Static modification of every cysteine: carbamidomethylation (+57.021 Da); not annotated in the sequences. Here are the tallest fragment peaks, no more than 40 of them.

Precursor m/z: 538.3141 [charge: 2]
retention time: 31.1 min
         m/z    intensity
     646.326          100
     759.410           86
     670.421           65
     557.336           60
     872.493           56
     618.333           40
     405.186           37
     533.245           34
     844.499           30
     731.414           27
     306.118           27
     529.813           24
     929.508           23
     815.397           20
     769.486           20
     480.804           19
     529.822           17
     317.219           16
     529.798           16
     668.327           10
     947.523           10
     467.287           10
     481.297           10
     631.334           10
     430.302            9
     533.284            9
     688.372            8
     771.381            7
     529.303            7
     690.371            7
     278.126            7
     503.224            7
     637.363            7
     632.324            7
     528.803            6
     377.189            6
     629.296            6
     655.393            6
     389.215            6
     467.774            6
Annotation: {"y3 +LGK": 317.219, "y4 +L": 430.302, "y8^2": 480.804, "b4": 533.245, "b5 +I": 646.326, "b6 +L": 759.410, "b7 +L": 872.493, "b8 +G": 929.508, "b5-17": 629.296, "a5": 618.333, "a6": 731.414, "a7": 844.499, "precursor-18^2": 529.303, "precursor-17^2": 529.798}
Interpretation: DRFNILLGK
How sure: 0.99
Mods: none
Monoisotopic mass: 1074.6186 Da
Order not fixed by the main ion series: R2-N4

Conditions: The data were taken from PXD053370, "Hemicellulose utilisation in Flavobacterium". The sample is from Flavobacterium sp. F52. Sample details: material: whole cells; medium: minimal A medium with glucose. The digestion used trypsin. The peptides were measured on Orbitrap Fusion.